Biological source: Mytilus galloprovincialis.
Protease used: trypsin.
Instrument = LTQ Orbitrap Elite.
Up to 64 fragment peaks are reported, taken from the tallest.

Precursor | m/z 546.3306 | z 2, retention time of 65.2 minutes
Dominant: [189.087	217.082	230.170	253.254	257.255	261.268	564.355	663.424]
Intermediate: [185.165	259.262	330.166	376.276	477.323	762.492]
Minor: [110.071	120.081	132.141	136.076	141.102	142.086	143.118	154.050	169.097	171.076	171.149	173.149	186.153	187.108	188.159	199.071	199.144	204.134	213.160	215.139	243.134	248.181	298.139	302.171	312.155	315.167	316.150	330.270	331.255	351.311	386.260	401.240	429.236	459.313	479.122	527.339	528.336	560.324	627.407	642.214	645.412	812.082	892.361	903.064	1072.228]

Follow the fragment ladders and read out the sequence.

The precursor, m/z 546.3306 with charge state 2+, has neutral mass 1090.647 Da.

y ladder as read from the C-terminus, with water plus a proton (19.018) as the base:
y1 376.276: +357.258 = K(+229.16)
y2 477.323: +101.047 = T
y3 564.355: +87.032 = S
y4 663.424: +99.069 = V
y5 762.492: +99.068 = V
Difference between MH+ and the last y ion: 329.16 = unidentified residues

For the b series, read from the N-terminus and start from a proton (1.007):
b2 217.082: +216.075 = a gap that could be D + T, or E + S
b3 330.166: +113.084 = L/I
b4 429.236: +99.070 = V

From these steps alone: [gap 216.075]LVVSTK(tmt). L is written for L/I.

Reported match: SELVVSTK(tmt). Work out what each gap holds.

Gap 216.075 -> SE (216.075)
The peptide's calculated mass is 1090.644 Da.

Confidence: almost certain
Annotation: 169.10 = VS-18 internal | 171.15 = VV-28 internal | 185.17 = LV-28 internal | 187.11 = VS internal | 189.09 = a2 | 199.07 = b2-18 | 199.14 = VV internal | 213.16 = LV internal | 215.14 = EL-28 internal | 217.08 = b2 | 230.17 = intact tag | 243.13 = EL internal | 302.17 = a3 | 312.16 = b3-18 | 330.17 = b3 | 376.28 = y1 | 401.24 = a4 | 429.24 = b4 | 459.31 = y2-18 | 477.32 = y2 | 564.36 = y3 | 645.41 = y4-18 | 663.42 = y4 | 762.49 = y5